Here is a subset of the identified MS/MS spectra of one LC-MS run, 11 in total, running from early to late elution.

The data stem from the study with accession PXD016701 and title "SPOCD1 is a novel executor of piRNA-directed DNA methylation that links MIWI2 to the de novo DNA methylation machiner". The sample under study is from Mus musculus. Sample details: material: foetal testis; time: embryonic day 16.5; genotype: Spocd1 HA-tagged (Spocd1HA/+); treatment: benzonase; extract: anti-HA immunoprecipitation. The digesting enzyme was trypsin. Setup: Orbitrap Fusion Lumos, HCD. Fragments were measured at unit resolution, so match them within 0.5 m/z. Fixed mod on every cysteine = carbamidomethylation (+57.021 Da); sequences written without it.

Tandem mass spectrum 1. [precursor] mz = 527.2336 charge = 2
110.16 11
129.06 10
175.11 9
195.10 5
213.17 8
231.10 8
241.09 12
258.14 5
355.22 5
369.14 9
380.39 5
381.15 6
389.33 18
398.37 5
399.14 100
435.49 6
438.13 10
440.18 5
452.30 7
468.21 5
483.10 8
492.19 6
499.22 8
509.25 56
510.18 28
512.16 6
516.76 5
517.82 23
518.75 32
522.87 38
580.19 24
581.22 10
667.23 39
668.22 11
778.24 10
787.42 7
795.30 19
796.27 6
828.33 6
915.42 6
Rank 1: EEQSAGNYR [99%]
Modifications: none
Molecular formula: C42H64N14O18
Calculated mass: 1052.4523 Da
Explained intensity: 42%
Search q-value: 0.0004
From protein: WD repeat-containing protein 19 (Wdr19, Q3UGF1)
Protein positions: 1115-1123
Precursor neutral mass: 1052.453 Da
Residues whose order the peaks leave open: N7-Y8
Fragment matches:
  175.11 y1
  231.10 a2
  241.09 b2-H2O
  369.14 b3-H2O
  389.33 y7-H2O++
  398.37 y7++
  452.30 y3
  492.19 y4-NH3
  509.25 y4
  580.19 y5
  581.22 y5 13C
  667.23 y6
  668.22 y6 13C
  778.24 y7-NH3
  795.30 y7
  796.27 y7 13C

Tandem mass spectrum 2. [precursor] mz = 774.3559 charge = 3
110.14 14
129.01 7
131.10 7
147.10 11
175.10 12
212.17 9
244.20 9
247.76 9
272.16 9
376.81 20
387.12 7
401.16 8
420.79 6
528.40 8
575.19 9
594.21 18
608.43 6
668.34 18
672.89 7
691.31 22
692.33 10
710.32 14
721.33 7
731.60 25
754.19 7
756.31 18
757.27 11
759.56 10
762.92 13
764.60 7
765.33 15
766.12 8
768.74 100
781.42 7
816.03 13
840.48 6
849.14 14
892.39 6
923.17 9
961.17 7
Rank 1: ERDHSPTPSVFNSDEERYR [90%]
Modifications: none
Molecular formula: C97H145N31O36
Calculated mass: 2320.0469 Da
Explained intensity: 40%
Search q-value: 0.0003
From protein: Pre-mRNA 3'-end-processing factor FIP1 (Fip1l1, Q9D824)
Protein positions: 475-493
Precursor neutral mass: 2320.046 Da
Residues whose order the peaks leave open: R2-D3, H4-S5, P6-D14, R17-Y18
Fragment matches:
  110.14 imm. H
  175.10 y1
  247.76 y3++
  376.81 y5++
  401.16 b3
  731.60 y18+++
  768.74 parent-H2O+++
  849.14 y14++
  961.17 y16++

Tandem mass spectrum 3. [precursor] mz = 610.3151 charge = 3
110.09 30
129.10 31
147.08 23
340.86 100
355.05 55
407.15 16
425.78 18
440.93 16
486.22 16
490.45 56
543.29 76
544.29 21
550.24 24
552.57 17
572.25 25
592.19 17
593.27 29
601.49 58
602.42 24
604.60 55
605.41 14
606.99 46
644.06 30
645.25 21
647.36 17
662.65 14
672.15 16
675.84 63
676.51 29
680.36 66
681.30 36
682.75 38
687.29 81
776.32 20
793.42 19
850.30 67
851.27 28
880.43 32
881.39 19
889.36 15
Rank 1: RTDAYQDVSIHGTLPR [99%]
Modifications: none
Molecular formula: C78H125N25O26
Calculated mass: 1827.9228 Da
Explained intensity: 55%
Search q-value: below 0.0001
From protein: Breast cancer anti-estrogen resistance protein 3 homolog (Bcar3, Q9QZK2)
Protein positions: 38-53
Precursor neutral mass: 1827.923 Da
Residues whose order the peaks leave open: R1-D7, T13-R16
Fragment matches:
  110.09 imm. H
  129.10 a1
  340.86 y6++
  425.78 b7++
  440.93 y8++
  486.22 y4
  490.45 y9++
  543.29 y5
  544.29 y5 13C
  604.60 parent-H2O+++
  644.06 b11++
  672.15 b12++
  680.36 y6
  681.30 y6 13C
  776.32 y7-NH3
  793.42 y7
  850.30 b7
  851.27 b7 13C
  880.43 y8
  881.39 y8 13C

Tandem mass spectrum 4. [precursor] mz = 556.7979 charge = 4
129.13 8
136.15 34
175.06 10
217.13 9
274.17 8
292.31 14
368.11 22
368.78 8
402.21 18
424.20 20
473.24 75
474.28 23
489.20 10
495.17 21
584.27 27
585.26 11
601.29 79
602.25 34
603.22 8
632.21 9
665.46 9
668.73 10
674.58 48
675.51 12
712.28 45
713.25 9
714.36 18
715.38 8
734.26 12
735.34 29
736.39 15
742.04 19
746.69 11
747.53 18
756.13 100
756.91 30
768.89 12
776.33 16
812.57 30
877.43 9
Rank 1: SKHAPLTPKEEEYLQAQVR [99%]
Modifications: none
Molecular formula: C98H158N28O31
Calculated mass: 2223.1648 Da
Explained intensity: 69%
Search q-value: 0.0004
From protein: DNA (cytosine-5)-methyltransferase 3-like (Dnmt3l, Q9CWR8)
Protein positions: 368-386
Precursor neutral mass: 2223.162 Da
Residues whose order the peaks leave open: S1-A4, P5-T7, P8-E12
Fragment matches:
  136.15 imm. Y
  175.06 y1
  274.17 y2
  368.11 b7++
  402.21 y3
  424.20 b4
  473.24 y4
  474.28 y4 13C
  584.27 y5-NH3
  585.26 y5-NH3 13C
  601.29 y5
  602.25 y5 13C
  665.46 b12-H2O++
  674.58 b12++
  714.36 y6
  715.38 y6 13C
  735.34 b7
  736.39 b7 13C
  756.13 b13++
  812.57 b14++
  877.43 y7

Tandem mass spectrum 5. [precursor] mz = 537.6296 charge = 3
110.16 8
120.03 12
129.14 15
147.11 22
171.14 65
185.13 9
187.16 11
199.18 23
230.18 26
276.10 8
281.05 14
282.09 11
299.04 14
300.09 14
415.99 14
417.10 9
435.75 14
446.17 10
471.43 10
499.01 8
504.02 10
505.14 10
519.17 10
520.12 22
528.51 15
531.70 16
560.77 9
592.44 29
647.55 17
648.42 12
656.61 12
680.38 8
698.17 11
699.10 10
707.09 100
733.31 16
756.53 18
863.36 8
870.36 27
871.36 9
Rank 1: VVTQITVHSAEGLEK [99%]
Modifications: none
Molecular formula: C70H119N19O24
Calculated mass: 1609.8675 Da
Explained intensity: 56%
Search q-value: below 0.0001
From protein: Calpain-6 (Capn6, O35646)
Protein positions: 516-530
Precursor neutral mass: 1609.867 Da
Residues whose order the peaks leave open: I5-V7, S9-E11, G12-L13
Fragment matches:
  110.16 imm. H
  147.11 y1
  171.14 a2
  199.18 b2
  276.10 y2
  435.75 y8++
  446.17 y4
  499.01 y14-NH3+++
  531.70 parent-H2O+++
  592.44 y11++
  656.61 y12++
  707.09 y13++
  733.31 y7
  756.53 y14++
  870.36 y8
  871.36 y8 13C

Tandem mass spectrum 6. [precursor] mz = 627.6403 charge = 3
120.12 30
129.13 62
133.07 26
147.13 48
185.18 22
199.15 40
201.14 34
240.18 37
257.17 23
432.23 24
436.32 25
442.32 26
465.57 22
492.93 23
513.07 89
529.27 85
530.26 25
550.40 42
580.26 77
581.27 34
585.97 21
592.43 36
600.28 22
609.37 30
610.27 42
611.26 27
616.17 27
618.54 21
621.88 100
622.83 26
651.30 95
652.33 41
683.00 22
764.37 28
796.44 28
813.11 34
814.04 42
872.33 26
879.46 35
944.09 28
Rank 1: QQMEEKDLDIAGFTQK [99%]
Modifications: none
Molecular formula: C80H129N21O29S
Calculated mass: 1879.8986 Da
Explained intensity: 51%
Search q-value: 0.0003
From protein: Unconventional myosin-XVIIIa (Myo18a, Q9JMH9)
Protein positions: 1496-1511
Precursor neutral mass: 1879.899 Da
Residues whose order the peaks leave open: M3-E4, K6-L8, G12-Q15
Fragment matches:
  120.12 imm. F
  129.13 y1-H2O or b2++
  147.13 y1
  257.17 b2 or y2-H2O
  550.40 b9-H2O++
  580.26 y5
  581.27 y5 13C
  609.37 y11-H2O++
  616.17 b10++
  618.54 y11++
  621.88 parent-H2O+++
  651.30 y6
  652.33 y6 13C
  683.00 y12++
  764.37 y7
  813.11 y14++
  872.33 b7-NH3
  879.46 y8

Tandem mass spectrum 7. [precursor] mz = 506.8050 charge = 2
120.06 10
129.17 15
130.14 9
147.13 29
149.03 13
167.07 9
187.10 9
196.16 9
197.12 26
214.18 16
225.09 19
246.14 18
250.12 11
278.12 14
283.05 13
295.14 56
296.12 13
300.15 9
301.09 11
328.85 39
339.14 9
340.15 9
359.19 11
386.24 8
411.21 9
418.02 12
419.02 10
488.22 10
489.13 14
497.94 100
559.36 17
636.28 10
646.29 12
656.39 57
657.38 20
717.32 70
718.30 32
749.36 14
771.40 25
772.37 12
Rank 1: QLDPSLLVK [99%]
Modifications: none
Molecular formula: C46H81N11O14
Calculated mass: 1011.5964 Da
Explained intensity: 53%
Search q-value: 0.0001
From protein: Trinucleotide repeat-containing gene 6A protein (Tnrc6a, Q3UHK8)
Protein positions: 1395-1403
Precursor neutral mass: 1011.595 Da
Residues whose order the peaks leave open: Q1-L2, S5-L6
Fragment matches:
  129.17 y1-H2O
  147.13 y1
  214.18 a2
  225.09 b2-NH3
  246.14 y2
  328.85 y6++
  339.14 b3-H2O
  340.15 b3-NH3
  359.19 y3
  386.24 y7++
  497.94 parent-H2O++
  559.36 y5
  636.28 b6-H2O
  656.39 y6
  657.38 y6 13C
  749.36 b7-H2O
  771.40 y7
  772.37 y7 13C

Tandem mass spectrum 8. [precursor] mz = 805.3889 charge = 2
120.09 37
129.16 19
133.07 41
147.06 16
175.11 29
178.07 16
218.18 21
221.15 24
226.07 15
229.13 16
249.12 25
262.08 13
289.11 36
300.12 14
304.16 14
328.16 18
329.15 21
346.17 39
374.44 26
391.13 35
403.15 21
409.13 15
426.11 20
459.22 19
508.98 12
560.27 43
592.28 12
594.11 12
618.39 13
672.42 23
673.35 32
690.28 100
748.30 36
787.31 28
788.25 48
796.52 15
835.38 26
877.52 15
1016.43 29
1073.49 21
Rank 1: FTCQGPMDITIQAK [99%]
Modifications: only the fixed ones
Molecular formula: C69H112N18O22S2
Calculated mass: 1608.7640 Da
Explained intensity: 47%
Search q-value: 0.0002
From protein: Slit homolog 2 protein (Slit2, Q5DTL5)
Protein positions: 969-982
Precursor neutral mass: 1608.763 Da
Residues whose order the peaks leave open: F1-T2, P6-M7
Fragment matches:
  147.06 y1
  218.18 y2
  221.15 a2
  249.12 b2
  328.16 y3-H2O
  329.15 y3-NH3
  346.17 y3
  391.13 b3-H2O
  409.13 b3
  459.22 y4
  508.98 y9++
  560.27 y5
  592.28 y11-H2O++
  594.11 b5
  672.42 y12-H2O++
  673.35 y6
  788.25 y7
  796.52 parent-H2O++
  1016.43 y9
  1073.49 y10

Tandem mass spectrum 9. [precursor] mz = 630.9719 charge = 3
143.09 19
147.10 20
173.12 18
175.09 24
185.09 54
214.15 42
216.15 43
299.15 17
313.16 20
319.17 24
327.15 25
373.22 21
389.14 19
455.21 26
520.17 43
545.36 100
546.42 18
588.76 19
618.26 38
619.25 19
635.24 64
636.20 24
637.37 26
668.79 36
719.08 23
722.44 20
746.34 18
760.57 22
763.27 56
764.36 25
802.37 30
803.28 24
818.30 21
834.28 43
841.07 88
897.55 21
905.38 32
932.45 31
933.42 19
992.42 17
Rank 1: AAALQYPSPSAAQDMVDR [99%]
Modifications: none
Molecular formula: C80H127N23O28S
Calculated mass: 1889.8942 Da
Explained intensity: 60%
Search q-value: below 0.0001
From protein: Breast cancer anti-estrogen resistance protein 1 (Bcar1, Q61140)
Protein positions: 836-853
Precursor neutral mass: 1889.894 Da
Residues whose order the peaks leave open: V16-D17
Fragment matches:
  143.09 b2
  175.09 y1
  214.15 b3
  299.15 a4
  327.15 b4
  389.14 y3
  455.21 b5
  520.17 y4
  545.36 y10++
  588.76 y11++
  618.26 b6
  619.25 b6 13C
  635.24 y5
  636.20 y5 13C
  637.37 y12++
  719.08 y13++
  746.34 y6-NH3
  763.27 y6
  764.36 y6 13C
  802.37 b8
  834.28 y7
  905.38 y8
  992.42 y9

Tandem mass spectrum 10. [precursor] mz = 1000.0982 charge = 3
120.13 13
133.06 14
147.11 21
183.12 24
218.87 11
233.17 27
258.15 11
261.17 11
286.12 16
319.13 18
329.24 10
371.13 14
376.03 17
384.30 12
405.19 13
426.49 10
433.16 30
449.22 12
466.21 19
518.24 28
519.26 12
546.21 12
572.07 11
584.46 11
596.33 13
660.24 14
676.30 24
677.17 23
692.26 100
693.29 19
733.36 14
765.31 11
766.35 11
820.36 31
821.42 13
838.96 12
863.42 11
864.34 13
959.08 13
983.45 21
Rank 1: QGTYSSSGLETCESCPLGTYQPEFGSR [90%]
Modifications: only the fixed ones
Molecular formula: C125H188N34O48S2
Calculated mass: 2997.2757 Da
Explained intensity: 42%
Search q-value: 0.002
From protein: Sushi, von Willebrand factor type A, EGF and pentraxin domain-containing protein 1 (Svep1, A2AVA0)
Protein positions: 1057-1083
Precursor neutral mass: 2997.273 Da
Residues whose order the peaks leave open: Q1-C15, P16-T19, P22-E23, G25-R27
Fragment matches:
  120.13 imm. F
  319.13 y3
  433.16 b4-NH3
  449.22 y4-NH3
  466.21 y4
  676.30 y12++
  692.26 y6
  820.36 y7
  821.42 y7 13C
  863.42 b9-H2O
  864.34 y15++ or b9-NH3
  983.45 y8

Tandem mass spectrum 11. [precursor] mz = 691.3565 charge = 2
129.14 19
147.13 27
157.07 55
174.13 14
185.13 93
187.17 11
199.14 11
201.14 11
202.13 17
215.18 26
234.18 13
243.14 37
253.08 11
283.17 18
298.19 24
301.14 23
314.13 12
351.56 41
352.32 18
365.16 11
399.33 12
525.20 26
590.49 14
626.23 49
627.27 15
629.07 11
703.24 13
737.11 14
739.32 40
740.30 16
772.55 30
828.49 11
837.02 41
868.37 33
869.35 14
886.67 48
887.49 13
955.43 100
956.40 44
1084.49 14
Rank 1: LALESELTCFAK [99%]
Modifications: only the fixed ones
Molecular formula: C61H100N14O20S
Calculated mass: 1380.6959 Da
Explained intensity: 57%
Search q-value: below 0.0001
From protein: LIM/homeobox protein Lhx9 (Lhx9, Q9WUH2)
Protein positions: 103-114
Precursor neutral mass: 1380.698 Da
Residues whose order the peaks leave open: L1-A2, F10-A11
Fragment matches:
  129.14 y1-H2O
  147.13 y1
  157.07 a2
  185.13 b2
  201.14 y2-NH3
  298.19 b3
  365.16 y3
  399.33 a4
  525.20 y4
  626.23 y5
  627.27 y5 13C
  739.32 y6
  740.30 y6 13C
  868.37 y7
  869.35 y7 13C
  955.43 y8
  956.40 y8 13C
  1084.49 y9